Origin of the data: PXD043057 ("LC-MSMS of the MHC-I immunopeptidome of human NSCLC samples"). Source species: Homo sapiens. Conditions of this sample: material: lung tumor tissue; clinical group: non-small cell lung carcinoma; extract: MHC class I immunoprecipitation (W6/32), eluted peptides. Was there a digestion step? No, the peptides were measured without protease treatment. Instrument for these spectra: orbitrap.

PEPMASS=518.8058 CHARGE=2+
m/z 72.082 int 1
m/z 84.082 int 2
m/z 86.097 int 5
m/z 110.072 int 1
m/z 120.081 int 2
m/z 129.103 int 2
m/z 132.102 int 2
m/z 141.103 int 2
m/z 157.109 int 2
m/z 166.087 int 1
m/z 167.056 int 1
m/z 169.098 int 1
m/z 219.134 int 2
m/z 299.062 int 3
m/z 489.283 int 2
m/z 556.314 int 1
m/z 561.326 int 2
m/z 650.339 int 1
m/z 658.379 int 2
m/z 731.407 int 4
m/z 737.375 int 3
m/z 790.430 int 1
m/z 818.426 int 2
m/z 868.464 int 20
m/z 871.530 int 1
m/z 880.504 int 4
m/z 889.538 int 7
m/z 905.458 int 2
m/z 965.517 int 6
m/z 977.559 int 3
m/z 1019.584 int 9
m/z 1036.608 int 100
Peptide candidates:
#1 RPARPPPVF	highly likely
Modified residues: none
Monoisotopic mass: 1035.5978 Da
Precursor error: -0.7 ppm
Neutral mass: 1035.597 Da
Stretches of unproven order: P2-R4, P5-V8
Fragment assignments: [(1036.608, "precursor"), (880.504, "y8"), (561.326, "b5-NH3"), (658.379, "b6-NH3"), (120.081, "F immonium"), (556.314, "y5"), (72.082, "V immonium"), (166.087, "y1"), (871.530, "b8")]
Likely co-fragmented peptide: APRRYSSSL (2+, m/z 518.78): y1 132.102, b2 169.098, y2 219.134, b7 818.426, y7 868.464, b8 905.458, y8 965.517